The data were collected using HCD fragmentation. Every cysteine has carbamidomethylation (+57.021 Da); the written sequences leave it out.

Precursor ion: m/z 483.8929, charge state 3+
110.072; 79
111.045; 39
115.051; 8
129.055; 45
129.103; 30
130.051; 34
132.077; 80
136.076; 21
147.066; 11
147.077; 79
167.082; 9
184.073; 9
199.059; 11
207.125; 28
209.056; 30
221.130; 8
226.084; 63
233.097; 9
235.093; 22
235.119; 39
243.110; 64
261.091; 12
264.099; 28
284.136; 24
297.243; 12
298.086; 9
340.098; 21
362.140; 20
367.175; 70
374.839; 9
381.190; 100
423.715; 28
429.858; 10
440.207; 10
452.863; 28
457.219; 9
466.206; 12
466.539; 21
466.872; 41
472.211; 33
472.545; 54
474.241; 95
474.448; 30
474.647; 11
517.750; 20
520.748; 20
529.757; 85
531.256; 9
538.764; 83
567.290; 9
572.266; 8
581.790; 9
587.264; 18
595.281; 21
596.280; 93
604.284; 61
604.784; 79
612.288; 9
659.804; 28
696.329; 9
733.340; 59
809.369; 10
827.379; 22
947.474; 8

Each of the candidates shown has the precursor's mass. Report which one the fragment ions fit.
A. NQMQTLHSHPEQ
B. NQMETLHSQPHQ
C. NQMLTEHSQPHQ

B: NQMETLHSQPHQ. Counting the matched b and y ions gives 4 for A, 12 for B and 9 for C.

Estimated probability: 0.99
Peak annotations: 381.19 -> y3, 474.24 -> y8 2+, 596.28 -> y5, 529.76 -> y9-H2O 2+, 538.76 -> y9 2+, 110.07 -> Imm-H, 604.78 -> y10 2+ 13C, 147.08 -> y1, 367.18 -> y6 2+, 243.11 -> b2, 226.08 -> b2-NH3, 604.28 -> y10 2+, 733.34 -> y6, 235.12 -> PH internal, 130.05 -> y1-NH3, 659.80 -> y11-NH3 2+, 423.72 -> y7 2+, 207.13 -> PH-CO internal, 284.14 -> y2, 595.28 -> y10-H2O 2+, 362.14 -> MET internal, 261.09 -> ME internal, 233.10 -> ME-CO internal, 947.47 -> y8